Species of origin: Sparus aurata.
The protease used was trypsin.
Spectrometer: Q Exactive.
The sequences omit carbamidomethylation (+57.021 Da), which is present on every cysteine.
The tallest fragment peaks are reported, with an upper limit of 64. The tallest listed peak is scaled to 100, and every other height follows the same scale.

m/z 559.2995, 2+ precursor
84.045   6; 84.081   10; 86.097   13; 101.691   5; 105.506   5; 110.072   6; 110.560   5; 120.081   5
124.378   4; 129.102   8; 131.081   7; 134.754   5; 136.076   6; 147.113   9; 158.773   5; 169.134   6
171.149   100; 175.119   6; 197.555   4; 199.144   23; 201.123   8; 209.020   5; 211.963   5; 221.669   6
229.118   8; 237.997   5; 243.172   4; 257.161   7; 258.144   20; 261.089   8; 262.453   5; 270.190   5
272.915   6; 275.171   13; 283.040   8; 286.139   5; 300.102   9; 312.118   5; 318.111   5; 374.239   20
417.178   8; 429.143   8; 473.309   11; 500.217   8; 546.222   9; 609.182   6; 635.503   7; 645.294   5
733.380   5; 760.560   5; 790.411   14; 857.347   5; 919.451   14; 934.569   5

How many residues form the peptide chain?
Number of residues: 10.

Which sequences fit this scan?
  VVEGMEVVQK | 99%

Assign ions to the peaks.
84.05 (imm. E-H2O) | 84.08 (imm. K-NH3) | 129.10 (y1-H2O) | 147.11 (y1) | 171.15 (a2) | 199.14 (b2) | 201.12 (VE-CO internal) | 229.12 (VE internal) | 257.16 (y2-H2O) | 258.14 (y2-NH3) | 261.09 (ME internal) | 275.17 (y2) | 286.14 (VEG internal) | 300.10 (EGM-H2O internal) | 318.11 (EGM internal) | 374.24 (y3) | 417.18 (VEGM internal) | 473.31 (y4) | 645.29 (b6) | 733.38 (y6) | 790.41 (y7) | 919.45 (y8)

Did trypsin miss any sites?
No, none.

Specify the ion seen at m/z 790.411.
The annotation at m/z 790.411 is y7, which stands for the last 7 residues (GMEVVQK), charge 1+.

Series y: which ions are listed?
y1, y2, y3, y4, y6, y7 and y8.